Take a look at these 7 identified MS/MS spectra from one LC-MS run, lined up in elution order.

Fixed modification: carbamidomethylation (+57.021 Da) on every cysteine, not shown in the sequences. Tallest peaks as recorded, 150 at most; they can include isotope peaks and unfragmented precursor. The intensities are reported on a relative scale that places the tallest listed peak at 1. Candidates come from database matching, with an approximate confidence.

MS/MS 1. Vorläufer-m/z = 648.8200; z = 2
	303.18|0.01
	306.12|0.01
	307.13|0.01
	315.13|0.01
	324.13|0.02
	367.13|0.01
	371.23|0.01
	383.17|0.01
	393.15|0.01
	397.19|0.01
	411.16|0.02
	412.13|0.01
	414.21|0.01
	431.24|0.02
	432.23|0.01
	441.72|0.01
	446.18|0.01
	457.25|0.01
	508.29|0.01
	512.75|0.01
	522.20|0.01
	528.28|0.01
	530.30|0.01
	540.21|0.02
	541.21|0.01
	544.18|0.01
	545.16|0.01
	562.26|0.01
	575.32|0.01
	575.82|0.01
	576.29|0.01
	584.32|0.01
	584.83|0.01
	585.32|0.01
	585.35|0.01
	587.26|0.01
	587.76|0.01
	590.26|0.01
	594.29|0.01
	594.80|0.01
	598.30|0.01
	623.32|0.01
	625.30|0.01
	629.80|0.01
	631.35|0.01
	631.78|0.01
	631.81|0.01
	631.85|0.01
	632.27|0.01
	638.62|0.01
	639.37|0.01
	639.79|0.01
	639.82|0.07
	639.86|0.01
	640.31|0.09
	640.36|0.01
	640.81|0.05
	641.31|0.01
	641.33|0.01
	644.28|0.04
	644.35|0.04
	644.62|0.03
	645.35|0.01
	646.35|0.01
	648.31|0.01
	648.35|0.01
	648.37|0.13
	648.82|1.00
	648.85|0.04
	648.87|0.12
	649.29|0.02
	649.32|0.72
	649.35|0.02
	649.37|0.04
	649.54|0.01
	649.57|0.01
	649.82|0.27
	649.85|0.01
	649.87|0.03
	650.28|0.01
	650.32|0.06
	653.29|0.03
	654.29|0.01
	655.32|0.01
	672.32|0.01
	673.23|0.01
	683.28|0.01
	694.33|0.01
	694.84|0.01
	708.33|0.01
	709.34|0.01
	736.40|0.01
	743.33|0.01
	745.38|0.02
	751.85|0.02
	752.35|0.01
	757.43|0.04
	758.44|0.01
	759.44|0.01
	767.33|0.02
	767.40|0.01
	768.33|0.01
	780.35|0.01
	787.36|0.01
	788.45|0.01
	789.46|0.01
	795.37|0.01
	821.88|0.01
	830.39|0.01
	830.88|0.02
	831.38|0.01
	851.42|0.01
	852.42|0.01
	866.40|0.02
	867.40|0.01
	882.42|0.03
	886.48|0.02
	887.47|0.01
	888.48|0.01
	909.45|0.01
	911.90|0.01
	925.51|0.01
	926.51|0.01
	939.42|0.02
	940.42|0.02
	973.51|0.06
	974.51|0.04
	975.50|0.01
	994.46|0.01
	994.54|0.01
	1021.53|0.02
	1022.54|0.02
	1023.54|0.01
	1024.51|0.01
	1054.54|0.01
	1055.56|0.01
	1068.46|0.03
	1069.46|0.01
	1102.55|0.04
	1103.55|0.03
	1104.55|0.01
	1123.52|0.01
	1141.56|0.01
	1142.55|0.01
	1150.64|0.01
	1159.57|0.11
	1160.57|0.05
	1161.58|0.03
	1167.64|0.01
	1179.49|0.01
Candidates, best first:
* HGESELNVQQR: 99%
Observed mass: 1295.625 Da | Stretches of unproven order: Q10-R11
Peak labels: y2 303.18, y3 431.24, y4 530.30, y5 644.35, y6 757.43, y7 886.48, y8 973.51, y9 1102.55, y10 1159.57, b3 324.13, b4 411.16, b5 540.21, b6 653.29, b7 767.33, b8 866.40, b9 994.46, y3-NH3 414.21, y10-H2O 1141.56, y10-NH3 1142.55, b3-H2O 306.12, b4-H2O 393.15, b5-H2O 522.20, parent-H2O++ 639.82, parent-NH3++ 640.31, parent++ 648.82, b5 13C 541.21, parent-NH3++ 13C 640.81, parent-NH3++ 13C2 641.31, y5 13C 645.35, y5 13C2 646.35, y6 13C 758.44, b7 13C 768.33, b8 13C 867.40, y8 13C 974.51, y9 13C 1103.55, y9 13C2 1104.55, y10 13C 1160.57, y10 13C2 1161.58
Probable second peptide in the scan: KLEHDIDGLKK (2+), giving b4 508.29, b5 623.32, b6 736.40, y7 788.45, b7 851.42, y8 925.51, b9 1021.53, y10 1167.64

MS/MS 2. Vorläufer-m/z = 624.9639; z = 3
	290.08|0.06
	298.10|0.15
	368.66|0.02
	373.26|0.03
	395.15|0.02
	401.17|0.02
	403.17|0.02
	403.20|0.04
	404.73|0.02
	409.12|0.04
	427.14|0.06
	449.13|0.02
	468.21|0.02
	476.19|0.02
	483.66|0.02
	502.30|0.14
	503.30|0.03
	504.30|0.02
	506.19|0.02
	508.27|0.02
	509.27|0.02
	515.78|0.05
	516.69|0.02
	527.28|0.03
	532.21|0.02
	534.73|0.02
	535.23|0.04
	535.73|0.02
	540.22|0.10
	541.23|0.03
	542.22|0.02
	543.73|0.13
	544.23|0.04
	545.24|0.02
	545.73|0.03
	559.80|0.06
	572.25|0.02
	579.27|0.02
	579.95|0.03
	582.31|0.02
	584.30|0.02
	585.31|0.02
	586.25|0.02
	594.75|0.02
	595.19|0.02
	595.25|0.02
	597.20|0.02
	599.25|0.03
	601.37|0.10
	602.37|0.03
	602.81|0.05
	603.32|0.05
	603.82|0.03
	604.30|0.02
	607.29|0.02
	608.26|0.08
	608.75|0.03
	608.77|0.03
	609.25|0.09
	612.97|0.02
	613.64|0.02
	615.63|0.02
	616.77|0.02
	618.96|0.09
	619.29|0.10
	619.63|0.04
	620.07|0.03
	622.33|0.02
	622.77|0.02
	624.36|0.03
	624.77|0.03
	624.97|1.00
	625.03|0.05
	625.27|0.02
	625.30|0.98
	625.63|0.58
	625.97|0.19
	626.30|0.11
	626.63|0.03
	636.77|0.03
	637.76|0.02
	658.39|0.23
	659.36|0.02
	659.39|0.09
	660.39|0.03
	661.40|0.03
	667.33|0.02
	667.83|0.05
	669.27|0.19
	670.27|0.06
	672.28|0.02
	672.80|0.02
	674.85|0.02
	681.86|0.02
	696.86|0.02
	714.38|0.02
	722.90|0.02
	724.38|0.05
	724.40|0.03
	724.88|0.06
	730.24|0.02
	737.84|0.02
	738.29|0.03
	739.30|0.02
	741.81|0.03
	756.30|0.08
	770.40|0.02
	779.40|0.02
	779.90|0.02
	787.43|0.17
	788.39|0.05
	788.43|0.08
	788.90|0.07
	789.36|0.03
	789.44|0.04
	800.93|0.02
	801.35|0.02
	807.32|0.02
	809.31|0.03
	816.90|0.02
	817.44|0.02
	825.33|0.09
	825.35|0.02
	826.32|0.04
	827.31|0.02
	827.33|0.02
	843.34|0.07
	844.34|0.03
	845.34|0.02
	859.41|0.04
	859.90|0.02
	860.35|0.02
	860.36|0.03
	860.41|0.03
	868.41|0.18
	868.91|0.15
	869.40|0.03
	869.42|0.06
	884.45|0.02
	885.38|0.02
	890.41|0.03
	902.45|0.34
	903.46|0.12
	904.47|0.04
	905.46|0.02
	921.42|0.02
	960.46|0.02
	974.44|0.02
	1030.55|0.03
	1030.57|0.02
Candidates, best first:
* HCEIESSKDEGVEVVR: 99%
Observed mass: 1871.870 Da | Stretches of unproven order: V14-R16
Peak labels: y3 373.26, y4 502.30, y5 601.37, y6 658.39, y7 787.43, y8 902.45, y9 1030.55, y9++ 515.78, y11++ 602.81, y12++ 667.33, y14++ 788.39, y15++ 868.41, y15+++ 579.27, b2 298.10, b3 427.14, b4 540.22, b5 669.27, b6 756.30, b7 843.34, b9++ 543.73, b10++ 608.26, b11++ 636.77, y7-NH3 770.40, y8-H2O 884.45, y14-H2O++ 779.40, y15-H2O++ 859.41, b3-H2O 409.12, b6-H2O 738.29, b7-H2O 825.33, b9-H2O++ 534.73, b10-H2O++ 599.25, b13-H2O++ 741.81, parent-H2O+++ 618.96, parent+++ 624.97, int(CE) 290.08, int(DEGV) 401.17, int(CEI) 403.17, int(CEIE) 532.21, y4 13C 503.30, b4 13C 541.23, b9++ 13C 544.23, y5 13C 602.37, y11++ 13C 603.32, y11++ 13C2 603.82, b10++ 13C 608.75, parent-H2O+++ 13C 619.29, parent-H2O+++ 13C2 619.63, parent+++ 13C 625.30, parent+++ 13C2 625.63, parent+++ 13C3 625.97, b5 13C 670.27, y14-H2O++ 13C 779.90, y7 13C 788.43, y7 13C2 789.44, b7 13C 844.34, b7 13C2 845.34, y15++ 13C 868.91, y15++ 13C2 869.42, y8 13C 903.46, y8 13C2 904.47

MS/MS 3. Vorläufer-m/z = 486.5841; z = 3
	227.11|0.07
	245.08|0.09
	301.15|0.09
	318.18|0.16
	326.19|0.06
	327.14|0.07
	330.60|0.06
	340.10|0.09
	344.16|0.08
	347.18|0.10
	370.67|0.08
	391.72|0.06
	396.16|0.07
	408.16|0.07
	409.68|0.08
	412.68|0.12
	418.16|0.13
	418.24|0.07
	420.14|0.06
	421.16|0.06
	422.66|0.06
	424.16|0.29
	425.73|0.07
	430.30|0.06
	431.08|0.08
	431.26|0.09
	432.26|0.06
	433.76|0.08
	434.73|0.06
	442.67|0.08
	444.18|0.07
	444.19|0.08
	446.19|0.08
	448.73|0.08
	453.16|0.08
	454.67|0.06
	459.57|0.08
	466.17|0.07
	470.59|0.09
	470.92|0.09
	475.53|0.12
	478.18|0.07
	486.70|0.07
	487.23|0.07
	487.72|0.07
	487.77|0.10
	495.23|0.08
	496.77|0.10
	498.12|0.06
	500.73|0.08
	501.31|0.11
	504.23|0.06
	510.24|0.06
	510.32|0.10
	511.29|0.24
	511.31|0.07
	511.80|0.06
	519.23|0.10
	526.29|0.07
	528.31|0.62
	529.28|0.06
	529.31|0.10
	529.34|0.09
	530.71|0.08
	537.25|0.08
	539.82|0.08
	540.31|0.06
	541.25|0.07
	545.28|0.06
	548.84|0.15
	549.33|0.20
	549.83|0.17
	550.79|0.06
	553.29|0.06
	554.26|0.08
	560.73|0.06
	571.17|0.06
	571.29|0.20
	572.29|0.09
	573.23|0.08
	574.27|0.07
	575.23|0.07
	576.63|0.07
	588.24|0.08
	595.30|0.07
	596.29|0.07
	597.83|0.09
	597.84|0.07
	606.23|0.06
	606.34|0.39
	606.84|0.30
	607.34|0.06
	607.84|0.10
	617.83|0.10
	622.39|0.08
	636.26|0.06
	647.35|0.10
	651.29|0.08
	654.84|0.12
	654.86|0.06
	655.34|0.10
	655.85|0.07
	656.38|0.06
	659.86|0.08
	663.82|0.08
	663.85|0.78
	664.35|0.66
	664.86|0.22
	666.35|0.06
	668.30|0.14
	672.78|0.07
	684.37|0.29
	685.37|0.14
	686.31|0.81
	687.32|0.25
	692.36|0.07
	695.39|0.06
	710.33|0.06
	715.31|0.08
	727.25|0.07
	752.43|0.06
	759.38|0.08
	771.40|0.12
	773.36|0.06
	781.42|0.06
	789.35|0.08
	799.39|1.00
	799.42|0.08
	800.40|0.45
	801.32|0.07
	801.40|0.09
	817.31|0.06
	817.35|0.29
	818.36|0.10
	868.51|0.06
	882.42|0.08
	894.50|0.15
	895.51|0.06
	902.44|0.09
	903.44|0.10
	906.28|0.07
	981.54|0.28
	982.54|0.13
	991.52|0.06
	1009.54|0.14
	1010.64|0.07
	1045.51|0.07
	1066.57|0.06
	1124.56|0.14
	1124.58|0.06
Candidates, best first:
* MDDGRIEIPLNGK: 99%
Observed mass: 1456.730 Da | Stretches of unproven order: G4-R5, I6-E7, N11-K13
Peak labels: y3 318.18, y4 431.26, y5 528.31, y10++ 548.84, y11++ 606.34, y12++ 663.85, b5 575.23, b7 817.35, y3-NH3 301.15, y5-NH3 511.29, y7-H2O 752.43, y8-NH3++ 433.76, y9-H2O++ 511.31, y9-NH3++ 511.80, y10-H2O++ 539.82, y10-NH3++ 540.31, y11-NH3++ 597.83, y12-H2O++ 654.84, int(DDGR) 444.18, y5 13C 529.31, y10++ 13C 549.33, y10++ 13C2 549.83, y11++ 13C 606.84, y11++ 13C2 607.34, y12-H2O++ 13C 655.34, y12++ 13C 664.35, y12++ 13C2 664.86, b7 13C 818.36

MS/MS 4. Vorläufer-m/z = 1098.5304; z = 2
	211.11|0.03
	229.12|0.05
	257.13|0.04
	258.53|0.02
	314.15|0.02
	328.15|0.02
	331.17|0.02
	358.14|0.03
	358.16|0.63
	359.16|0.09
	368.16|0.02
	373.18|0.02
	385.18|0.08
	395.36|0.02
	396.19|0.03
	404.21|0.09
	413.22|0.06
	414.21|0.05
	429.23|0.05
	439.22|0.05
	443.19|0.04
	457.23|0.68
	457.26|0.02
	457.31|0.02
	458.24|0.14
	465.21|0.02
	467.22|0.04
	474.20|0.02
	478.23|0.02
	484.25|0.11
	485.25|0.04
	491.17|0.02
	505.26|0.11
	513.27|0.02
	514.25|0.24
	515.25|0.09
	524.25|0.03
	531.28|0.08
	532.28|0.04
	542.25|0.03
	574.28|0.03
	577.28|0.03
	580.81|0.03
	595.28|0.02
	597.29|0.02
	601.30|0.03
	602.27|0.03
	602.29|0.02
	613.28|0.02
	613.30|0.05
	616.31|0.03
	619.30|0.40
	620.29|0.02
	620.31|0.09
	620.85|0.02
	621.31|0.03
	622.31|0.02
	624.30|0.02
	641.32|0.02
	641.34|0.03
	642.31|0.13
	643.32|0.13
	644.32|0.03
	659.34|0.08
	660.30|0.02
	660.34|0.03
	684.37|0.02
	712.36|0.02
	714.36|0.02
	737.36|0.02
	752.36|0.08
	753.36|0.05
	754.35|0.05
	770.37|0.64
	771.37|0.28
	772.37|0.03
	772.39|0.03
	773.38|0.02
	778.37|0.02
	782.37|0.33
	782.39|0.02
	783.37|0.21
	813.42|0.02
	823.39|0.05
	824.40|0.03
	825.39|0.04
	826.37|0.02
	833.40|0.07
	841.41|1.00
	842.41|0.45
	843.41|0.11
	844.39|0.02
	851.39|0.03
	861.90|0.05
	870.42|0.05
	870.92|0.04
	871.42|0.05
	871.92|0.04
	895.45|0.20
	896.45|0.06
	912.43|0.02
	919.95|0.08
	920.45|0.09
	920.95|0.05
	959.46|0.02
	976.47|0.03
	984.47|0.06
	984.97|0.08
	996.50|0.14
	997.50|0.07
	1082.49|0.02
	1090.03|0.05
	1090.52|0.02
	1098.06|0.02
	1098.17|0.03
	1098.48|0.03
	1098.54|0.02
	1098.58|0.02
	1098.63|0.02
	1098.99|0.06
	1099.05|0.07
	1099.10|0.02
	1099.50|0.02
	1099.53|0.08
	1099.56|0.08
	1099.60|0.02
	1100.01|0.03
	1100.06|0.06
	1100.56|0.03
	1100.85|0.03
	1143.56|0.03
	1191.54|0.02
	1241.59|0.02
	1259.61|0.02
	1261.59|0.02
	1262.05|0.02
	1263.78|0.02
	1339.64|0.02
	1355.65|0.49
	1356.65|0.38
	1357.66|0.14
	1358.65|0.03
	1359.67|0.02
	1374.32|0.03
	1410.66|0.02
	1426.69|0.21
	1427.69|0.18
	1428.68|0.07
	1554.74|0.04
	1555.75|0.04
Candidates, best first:
* [Acetyl]-SVEVGQQAPDFTLYNTEQK: 99%
Observed mass: 2195.046 Da | Stretches of unproven order: S1-V2, P9-D10, E17-K19
Peak labels: y3 404.21, y4 505.26, y5 619.30, y6 782.37, y7 895.45, y8 996.50, y9 1143.56, y11 1355.65, y12 1426.69, y13 1554.74, y15++ 870.42, y16++ 919.95, y17++ 984.47, b2 229.12, b3 358.16, b4 457.23, b5 514.25, b6 642.31, b7 770.37, b8 841.41, y5-H2O 601.30, y14-NH3++ 833.40, y15-NH3++ 861.90, b2-H2O 211.11, b4-H2O 439.22, b6-H2O 624.30, b7-H2O 752.36, b8-H2O 823.39, a4 429.23, a8 813.42, int(QQ) 257.13, int(GQQ) 314.15, int(GQQA) 385.18, int(VGQQ) 413.22, int(PDFTL) 574.28, b3 13C 359.16, b4 13C 458.24, b5 13C 515.25, y5 13C 620.31, y5 13C2 621.31, y5 13C3 622.31, b7-H2O 13C 753.36, b7 13C 771.37, y6 13C 783.37, b8-H2O 13C 824.40, b8 13C 842.41, b8 13C2 843.41, y15++ 13C 870.92, y15++ 13C2 871.42, y15++ 13C3 871.92, y7 13C 896.45, y16++ 13C 920.45, y16++ 13C2 920.95, y17++ 13C 984.97, y8 13C 997.50, y11 13C 1356.65, y11 13C2 1357.66, y11 13C3 1358.65, y12 13C 1427.69, y12 13C2 1428.68, y13 13C 1555.75

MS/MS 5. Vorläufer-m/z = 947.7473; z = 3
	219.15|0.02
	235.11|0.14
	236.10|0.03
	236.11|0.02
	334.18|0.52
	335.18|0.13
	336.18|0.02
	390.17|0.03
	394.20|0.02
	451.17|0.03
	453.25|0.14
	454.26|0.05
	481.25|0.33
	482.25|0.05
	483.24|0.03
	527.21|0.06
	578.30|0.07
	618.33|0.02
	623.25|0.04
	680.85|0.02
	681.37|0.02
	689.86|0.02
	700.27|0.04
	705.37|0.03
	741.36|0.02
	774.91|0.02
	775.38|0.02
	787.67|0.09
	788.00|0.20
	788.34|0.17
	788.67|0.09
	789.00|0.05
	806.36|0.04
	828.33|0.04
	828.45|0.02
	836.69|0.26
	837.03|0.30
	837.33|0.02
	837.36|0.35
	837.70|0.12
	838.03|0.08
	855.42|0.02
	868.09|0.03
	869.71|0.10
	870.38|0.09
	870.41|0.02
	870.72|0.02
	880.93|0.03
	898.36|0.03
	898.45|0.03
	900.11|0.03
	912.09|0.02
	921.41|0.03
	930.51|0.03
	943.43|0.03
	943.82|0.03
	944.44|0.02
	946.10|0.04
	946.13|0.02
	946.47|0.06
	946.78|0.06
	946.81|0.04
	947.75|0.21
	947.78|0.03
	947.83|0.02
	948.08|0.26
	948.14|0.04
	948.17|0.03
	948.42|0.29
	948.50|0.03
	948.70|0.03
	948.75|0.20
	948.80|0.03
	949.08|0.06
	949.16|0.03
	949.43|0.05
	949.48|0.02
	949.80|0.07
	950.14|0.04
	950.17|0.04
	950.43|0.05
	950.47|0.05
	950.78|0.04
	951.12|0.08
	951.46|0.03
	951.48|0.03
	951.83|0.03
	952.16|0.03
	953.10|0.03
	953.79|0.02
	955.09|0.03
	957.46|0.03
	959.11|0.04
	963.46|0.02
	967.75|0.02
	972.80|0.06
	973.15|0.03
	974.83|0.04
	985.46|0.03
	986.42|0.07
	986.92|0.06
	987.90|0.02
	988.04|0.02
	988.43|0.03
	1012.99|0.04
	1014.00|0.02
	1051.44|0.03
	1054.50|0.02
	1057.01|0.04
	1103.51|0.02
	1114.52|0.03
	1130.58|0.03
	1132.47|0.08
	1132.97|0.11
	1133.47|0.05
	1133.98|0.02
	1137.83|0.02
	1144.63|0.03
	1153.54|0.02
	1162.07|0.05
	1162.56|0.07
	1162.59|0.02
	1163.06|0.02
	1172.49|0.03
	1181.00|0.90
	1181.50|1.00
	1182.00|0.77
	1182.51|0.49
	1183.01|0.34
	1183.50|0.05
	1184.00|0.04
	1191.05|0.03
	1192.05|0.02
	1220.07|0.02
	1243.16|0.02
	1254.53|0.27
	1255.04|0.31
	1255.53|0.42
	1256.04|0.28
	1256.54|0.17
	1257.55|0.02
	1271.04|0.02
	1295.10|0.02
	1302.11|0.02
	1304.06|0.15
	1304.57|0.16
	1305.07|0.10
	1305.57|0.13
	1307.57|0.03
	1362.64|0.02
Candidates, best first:
* SFVFPYEMTEFHQEQLQCYSDR: 90%
Observed mass: 2840.220 Da | Stretches of unproven order: S1-F2, M8-T9, E10-L16, C18-R22
Peak labels: y5 700.27, y6 828.33, y13++ 870.38, y15++ 986.42, y17++ 1132.47, y18++ 1181.00, y19++ 1254.53, y19+++ 836.69, y20++ 1304.06, y20+++ 869.71, b2 235.11, b3 334.18, b4 481.25, b5 578.30, b6 741.36, b7 870.41, y8-H2O 1051.44, y18-NH3++ 1172.49, a4 453.25, parent+++ 947.75, int(PYE) 390.17, b2 13C 236.11, b3 13C 335.18, a4 13C 454.26, b4 13C 482.25, y19+++ 13C 837.03, y19+++ 13C2 837.36, y19+++ 13C3 837.70, parent+++ 13C 948.08, parent+++ 13C2 948.42, parent+++ 13C3 948.75, y15++ 13C 986.92, y17++ 13C 1132.97, y17++ 13C2 1133.47, y17++ 13C3 1133.98, y18++ 13C 1181.50, y18++ 13C2 1182.00, y18++ 13C3 1182.51, y19++ 13C 1255.04, y19++ 13C2 1255.53, y19++ 13C3 1256.04, y20++ 13C 1304.57, y20++ 13C2 1305.07, y20++ 13C3 1305.57

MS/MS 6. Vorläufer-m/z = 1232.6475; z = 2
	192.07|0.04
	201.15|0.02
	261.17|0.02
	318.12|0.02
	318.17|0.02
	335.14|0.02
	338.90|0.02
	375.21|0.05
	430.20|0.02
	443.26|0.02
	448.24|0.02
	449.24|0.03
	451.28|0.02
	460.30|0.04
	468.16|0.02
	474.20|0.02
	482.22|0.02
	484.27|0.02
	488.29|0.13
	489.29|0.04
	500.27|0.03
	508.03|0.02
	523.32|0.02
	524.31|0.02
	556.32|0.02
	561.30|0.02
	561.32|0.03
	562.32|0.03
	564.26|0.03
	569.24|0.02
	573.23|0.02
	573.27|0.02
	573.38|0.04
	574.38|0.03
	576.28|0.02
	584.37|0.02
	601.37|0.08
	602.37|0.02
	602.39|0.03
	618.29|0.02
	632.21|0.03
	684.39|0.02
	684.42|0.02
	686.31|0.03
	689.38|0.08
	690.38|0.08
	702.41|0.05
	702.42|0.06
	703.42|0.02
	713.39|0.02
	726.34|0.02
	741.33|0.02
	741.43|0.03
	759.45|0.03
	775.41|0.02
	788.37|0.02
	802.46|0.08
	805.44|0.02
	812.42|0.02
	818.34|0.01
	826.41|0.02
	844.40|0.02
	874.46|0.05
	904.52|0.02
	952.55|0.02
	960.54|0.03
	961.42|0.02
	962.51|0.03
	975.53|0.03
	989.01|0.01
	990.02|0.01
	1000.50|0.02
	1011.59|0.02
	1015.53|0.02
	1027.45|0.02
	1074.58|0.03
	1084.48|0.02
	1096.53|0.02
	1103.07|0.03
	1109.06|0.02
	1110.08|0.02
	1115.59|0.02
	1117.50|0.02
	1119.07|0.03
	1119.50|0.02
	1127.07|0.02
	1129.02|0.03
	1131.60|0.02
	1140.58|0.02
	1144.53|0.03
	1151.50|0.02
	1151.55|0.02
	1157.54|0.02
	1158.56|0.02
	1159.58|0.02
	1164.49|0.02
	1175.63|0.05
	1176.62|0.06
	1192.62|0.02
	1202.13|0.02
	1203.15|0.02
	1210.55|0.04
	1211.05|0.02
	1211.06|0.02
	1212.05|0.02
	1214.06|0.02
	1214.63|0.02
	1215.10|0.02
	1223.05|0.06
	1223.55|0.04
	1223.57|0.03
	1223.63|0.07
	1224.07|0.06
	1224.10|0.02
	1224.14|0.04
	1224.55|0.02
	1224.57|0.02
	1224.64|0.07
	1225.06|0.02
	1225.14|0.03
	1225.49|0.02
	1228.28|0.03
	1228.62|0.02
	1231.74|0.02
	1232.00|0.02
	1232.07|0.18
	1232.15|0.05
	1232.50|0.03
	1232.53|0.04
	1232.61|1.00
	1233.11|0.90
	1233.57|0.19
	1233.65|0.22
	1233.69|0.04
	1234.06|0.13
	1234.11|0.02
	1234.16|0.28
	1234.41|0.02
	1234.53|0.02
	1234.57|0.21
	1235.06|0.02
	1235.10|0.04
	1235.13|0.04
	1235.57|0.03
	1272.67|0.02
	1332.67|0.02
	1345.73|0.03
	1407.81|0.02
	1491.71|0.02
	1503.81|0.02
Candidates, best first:
* NIFIITGDSGTGITNGTIGALLCR: 99%
Observed mass: 2463.280 Da | Stretches of unproven order: N1-I2, G10-T11, G12-I13, G16-T17, G19-A20, C23-R24
Peak labels: y2 335.14, y3 448.24, y4 561.32, y6 689.38, y7 802.46, y9 960.54, y10 1074.58, y11 1175.63, y13 1345.73, y15 1503.81, y20++ 989.01, y22++ 1119.07, b3 375.21, b4 488.29, b5 601.37, b6 702.42, b7 759.45, b8 874.46, y2-NH3 318.12, y22-H2O++ 1110.08, b6-H2O 684.42, b7-H2O 741.43, b10-H2O 1000.50, b12-NH3 1159.58, b13-NH3 1272.67, a5 573.38, parent-H2O++ 1223.63, b4 13C 489.29, parent-H2O++ 13C 1224.14, parent-H2O++ 13C2 1224.64, parent-H2O++ 13C3 1225.14

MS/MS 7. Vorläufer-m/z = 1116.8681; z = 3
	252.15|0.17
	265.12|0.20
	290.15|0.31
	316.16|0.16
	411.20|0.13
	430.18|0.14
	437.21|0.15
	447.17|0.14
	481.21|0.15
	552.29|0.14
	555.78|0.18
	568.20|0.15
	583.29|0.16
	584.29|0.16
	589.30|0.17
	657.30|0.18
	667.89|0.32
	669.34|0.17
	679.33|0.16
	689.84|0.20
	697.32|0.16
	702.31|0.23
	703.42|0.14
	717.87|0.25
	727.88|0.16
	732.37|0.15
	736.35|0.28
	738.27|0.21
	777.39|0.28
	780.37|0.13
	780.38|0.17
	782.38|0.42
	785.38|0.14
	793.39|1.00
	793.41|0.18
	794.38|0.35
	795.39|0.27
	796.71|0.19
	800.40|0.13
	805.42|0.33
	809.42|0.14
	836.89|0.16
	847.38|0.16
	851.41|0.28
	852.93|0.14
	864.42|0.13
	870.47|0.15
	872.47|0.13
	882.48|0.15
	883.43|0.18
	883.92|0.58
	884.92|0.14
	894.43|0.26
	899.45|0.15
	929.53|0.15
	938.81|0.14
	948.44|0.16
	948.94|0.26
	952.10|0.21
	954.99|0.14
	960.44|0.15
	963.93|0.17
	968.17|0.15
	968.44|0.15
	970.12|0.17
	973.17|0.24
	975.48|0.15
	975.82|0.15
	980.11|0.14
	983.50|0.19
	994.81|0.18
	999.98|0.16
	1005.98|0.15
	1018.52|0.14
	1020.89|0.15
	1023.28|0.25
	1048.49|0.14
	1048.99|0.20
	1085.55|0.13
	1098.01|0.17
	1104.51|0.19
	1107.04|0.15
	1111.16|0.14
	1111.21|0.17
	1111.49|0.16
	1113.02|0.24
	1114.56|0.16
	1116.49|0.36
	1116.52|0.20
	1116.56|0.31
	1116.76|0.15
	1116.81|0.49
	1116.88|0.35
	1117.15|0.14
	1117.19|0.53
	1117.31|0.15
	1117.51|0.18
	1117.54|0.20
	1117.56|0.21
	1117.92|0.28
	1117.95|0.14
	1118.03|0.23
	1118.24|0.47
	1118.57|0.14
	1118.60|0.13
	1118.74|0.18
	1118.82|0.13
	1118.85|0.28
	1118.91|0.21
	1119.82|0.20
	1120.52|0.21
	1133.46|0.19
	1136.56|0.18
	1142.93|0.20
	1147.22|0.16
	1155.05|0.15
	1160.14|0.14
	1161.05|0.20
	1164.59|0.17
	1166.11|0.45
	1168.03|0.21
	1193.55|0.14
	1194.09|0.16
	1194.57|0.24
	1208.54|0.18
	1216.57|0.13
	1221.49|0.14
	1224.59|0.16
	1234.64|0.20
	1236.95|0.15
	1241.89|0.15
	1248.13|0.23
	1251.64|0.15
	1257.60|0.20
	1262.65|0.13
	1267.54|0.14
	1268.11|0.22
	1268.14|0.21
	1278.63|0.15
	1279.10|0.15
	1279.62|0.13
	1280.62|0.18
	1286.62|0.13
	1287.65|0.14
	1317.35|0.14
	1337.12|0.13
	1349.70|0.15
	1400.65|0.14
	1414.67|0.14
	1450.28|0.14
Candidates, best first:
* LLHLHDAFEEEVEMAMVTEFIAGGELFDR: 90%
Observed mass: 3347.582 Da | Stretches of unproven order: L1-M14, A15-M16, V17-T18, F20-I21, E25-L26, D28-R29
Peak labels: y2 290.15, y3 437.21, y5 679.33, y6 736.35, y7 793.39, y8 864.42, b14++ 847.38, b16++ 948.44, b18++ 1048.49, b19++ 1113.02, b22++ 1278.63, parent-NH3+++ 1111.21, b16++ 13C 948.94, b18++ 13C 1048.99

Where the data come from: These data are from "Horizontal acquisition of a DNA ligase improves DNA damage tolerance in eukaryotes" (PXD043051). Organism(s): Adineta vaga. Sample conditions: material: whole animal soluble protein extract. enzyme=trypsin. For these measurements the instrument was timsTOF Pro.